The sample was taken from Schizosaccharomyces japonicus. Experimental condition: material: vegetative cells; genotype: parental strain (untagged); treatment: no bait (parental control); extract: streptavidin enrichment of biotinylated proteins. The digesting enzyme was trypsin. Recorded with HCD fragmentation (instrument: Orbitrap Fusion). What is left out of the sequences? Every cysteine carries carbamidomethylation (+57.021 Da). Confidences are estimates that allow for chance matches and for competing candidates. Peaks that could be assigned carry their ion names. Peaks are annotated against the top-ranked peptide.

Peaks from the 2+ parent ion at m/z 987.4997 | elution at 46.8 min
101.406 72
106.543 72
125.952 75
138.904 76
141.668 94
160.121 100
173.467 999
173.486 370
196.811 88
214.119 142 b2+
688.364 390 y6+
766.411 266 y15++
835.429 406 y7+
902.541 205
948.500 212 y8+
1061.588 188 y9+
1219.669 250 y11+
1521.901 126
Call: NVDNPSGAGTIIFPDTISR, probability 90%
PTMs: none
Calculated mass: 1972.9854 Da
Precursor error: -0.3 ppm
Bonds covered: 7 of 18
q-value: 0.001
From protein: Aspartokinase (hom3, B6JWV6)
Protein positions: 309-327
Organism: Schizosaccharomyces japonicus